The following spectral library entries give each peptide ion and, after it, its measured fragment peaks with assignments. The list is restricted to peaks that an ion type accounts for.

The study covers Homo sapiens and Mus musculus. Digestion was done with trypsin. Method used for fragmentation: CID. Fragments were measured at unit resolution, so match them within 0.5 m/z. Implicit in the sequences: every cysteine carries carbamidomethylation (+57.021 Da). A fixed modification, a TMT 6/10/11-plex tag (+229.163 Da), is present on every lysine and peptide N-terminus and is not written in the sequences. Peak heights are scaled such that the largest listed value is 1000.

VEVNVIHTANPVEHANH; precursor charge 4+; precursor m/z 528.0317
(341.07, 24) y(3)
(409.55, 105) y(11)^3
(458.15, 21) b(2)
(478.00, 82) y(4)
(604.96, 156) y(11)-18^2
(607.17, 201) y(5)
(608.19, 50) y(5) 13C
(614.05, 351) y(11)^2 or b(15)^3
(654.15, 1000) b(10)^2
(671.22, 129) b(4)
(672.41, 38) b(4) 13C
(770.34, 101) b(5)
(771.47, 49) b(5) 13C
(883.50, 44) b(6)
(884.52, 32) b(6) 13C
Probability correct: 99%

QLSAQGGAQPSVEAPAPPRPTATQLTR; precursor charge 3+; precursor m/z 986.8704
(330.33, 69) a(1)
(358.30, 91) b(1)
(471.11, 105) b(2)
(703.32, 46) y(13)^2
(739.08, 1000) y(14)^2
(757.42, 117) b(5)
(814.40, 83) b(6)
(871.45, 64) b(7)
(944.81, 240) y(18)^2
(1009.18, 49) y(19)^2
(1036.58, 84) b(19)^2
(1070.53, 396) b(9)
(1071.70, 91) b(9) 13C
(1073.41, 198) y(21)^2
(1101.82, 562) y(22)^2
(1140.58, 87) y(10)
(1165.74, 230) y(23)^2
(1201.16, 269) y(24)^2
(1220.62, 102) y(11)-17
(1244.84, 653) y(25)^2
(1301.52, 274) y(26)^2
(1388.72, 111) y(13)-17
(1389.67, 65) y(13)-17 13C
(1392.92, 65) b(26)^2
(1721.71, 44) b(16)
Probability correct: 99%